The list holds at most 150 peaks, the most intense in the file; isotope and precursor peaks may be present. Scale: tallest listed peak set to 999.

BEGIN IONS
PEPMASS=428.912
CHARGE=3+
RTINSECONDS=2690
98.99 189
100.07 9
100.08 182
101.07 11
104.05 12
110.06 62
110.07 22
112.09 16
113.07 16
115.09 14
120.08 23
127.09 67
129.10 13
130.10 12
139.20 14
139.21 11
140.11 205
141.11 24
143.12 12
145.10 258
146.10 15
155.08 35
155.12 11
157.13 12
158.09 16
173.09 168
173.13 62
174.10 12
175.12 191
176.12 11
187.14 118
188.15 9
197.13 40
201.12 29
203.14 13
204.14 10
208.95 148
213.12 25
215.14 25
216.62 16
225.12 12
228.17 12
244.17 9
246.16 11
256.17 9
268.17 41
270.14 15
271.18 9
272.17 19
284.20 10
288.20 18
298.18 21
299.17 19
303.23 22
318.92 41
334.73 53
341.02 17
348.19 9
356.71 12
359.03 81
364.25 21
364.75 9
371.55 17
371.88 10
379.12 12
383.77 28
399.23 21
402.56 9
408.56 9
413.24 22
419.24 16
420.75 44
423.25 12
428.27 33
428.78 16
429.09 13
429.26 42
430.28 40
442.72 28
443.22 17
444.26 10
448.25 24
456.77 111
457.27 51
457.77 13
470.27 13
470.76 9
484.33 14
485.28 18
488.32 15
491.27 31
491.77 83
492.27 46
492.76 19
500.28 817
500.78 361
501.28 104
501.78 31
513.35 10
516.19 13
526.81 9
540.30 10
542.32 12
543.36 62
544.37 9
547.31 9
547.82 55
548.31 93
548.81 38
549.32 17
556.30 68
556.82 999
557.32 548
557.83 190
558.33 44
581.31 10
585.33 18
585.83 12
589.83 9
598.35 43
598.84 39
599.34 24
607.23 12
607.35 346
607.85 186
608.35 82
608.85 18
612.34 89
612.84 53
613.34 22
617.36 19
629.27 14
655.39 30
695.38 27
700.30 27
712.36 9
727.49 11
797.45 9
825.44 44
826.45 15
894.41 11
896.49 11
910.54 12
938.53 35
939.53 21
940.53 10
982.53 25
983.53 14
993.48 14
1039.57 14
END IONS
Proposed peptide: ATLSSIRHMIR - secure
Theoretical neutral mass: 1283.7132 Da; Protein: Large ribosomal subunit protein eL28 (RPL28, P46779); Location: 88-98; Taxon: Homo sapiens; Measured neutral mass: 1283.714 Da; Stretches of unproven order: none
Peak labels: 104.05 Imm-M, 110.07 Imm-H, 112.09 Imm-R-NH3, 145.10 a2, 146.10 a2 M+1, 155.08 b2-H2O, 158.09 y1-NH3, 173.09 b2, 173.13 int LS-CO, 174.10 b2 M+1, 175.12 y1, 176.12 y1 M+1, 187.14 int TL-CO, 188.15 int TL-CO M+1, 197.13 int TL-H2O, 201.12 int LS, 215.14 int TL, 268.17 b3-H2O, 270.14 y4-NH3++, 271.18 y2-NH3, 288.20 y2, 348.19 y5-NH3++, 356.71 y5++, 371.55 y9+++, 371.88 y9+++ M+1, 413.24 y6++, 419.24 y3, 444.26 int SSIR, 448.25 y7-NH3++, 456.77 y7++, 457.27 y7++ M+1, 457.77 y7++ M+2, 491.27 y8-H2O++, 491.77 y8-NH3++, 492.27 y8-NH3++ M+1, 500.28 y8++, 500.78 y8++ M+1, 501.28 y8++ M+2, 501.78 y8++ M+3, 547.82 y9-H2O++, 548.31 y9-NH3++, 548.81 y9-NH3++ M+1, 549.32 y9-NH3++ M+2, 556.30 y4, 556.82 y9++, 557.32 y9++ M+1, 557.83 y9++ M+2, 558.33 y9++ M+3, 598.35 y10-H2O++, 598.84 y10-NH3++, 599.34 y10-NH3++ M+1, 607.35 y10++, 607.85 y10++ M+1, 608.35 y10++ M+2, 608.85 y10++ M+3, 695.38 y5-NH3, 982.53 y8-NH3, 983.53 y8-NH3 M+1

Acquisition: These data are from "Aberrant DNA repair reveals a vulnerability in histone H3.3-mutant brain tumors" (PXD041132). Origin (species): Homo sapiens. Recorded for this sample: strain: U2OS; material: cells (histone gel bands from total extract). Enzyme used for proteolysis: trypsin. Spectra from Q Exactive HF, fragmentation method HCD.